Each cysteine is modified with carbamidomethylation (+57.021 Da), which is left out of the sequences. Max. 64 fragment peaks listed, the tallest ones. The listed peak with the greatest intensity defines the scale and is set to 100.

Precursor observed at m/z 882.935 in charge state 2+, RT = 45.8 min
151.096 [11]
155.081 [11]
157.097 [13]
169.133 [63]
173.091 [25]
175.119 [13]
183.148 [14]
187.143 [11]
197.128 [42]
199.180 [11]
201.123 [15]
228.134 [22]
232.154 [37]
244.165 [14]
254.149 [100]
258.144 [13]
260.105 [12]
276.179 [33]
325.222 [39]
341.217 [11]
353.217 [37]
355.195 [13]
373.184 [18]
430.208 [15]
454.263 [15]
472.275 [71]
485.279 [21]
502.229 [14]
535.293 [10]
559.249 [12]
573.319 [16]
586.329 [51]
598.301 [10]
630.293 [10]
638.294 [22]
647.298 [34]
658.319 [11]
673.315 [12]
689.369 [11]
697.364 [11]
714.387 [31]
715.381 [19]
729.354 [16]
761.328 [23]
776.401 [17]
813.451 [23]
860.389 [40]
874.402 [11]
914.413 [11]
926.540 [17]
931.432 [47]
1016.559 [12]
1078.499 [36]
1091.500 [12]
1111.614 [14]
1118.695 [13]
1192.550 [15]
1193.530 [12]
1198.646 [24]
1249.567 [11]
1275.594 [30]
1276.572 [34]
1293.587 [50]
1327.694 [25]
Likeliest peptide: MAGPFQEVAFNTPVGVT
Assignment confidence: good
Mods: none
Elemental formula: C80H121N19O24S
Monoisotopic mass: 1763.8553 Da
Explained intensity: 43%
Neutral mass: 1763.855 Da
Specificity: one end was not made by the enzyme
Stretches of unproven order: M1-G3, P4-E7, P13-T17
Peak annotations:
201.123 y2-H2O
254.149 int(PVG)
258.144 y3-H2O
260.105 b3
353.217 int(PVGV)
355.195 int(TPVG)
373.184 int(PFQ)
430.208 int(GPFQ)
454.263 y5-H2O
472.275 y5
502.229 int(PFQE)
573.319 y6
761.328 b7
860.389 b8
914.413 b9-NH3
931.432 b9
1078.499 b10
1192.550 b11
1275.594 b12-H2O
1276.572 b12-NH3
1293.587 b12

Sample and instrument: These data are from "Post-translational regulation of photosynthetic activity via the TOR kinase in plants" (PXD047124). The sample analysed here came from Nicotiana benthamiana. The sample: material: leaf; treatment: AZD-8055 (TOR inhibitor); dose: 10 µM. The digest was prepared with trypsin. Note that the data were acquired on Q Exactive with HCD fragmentation.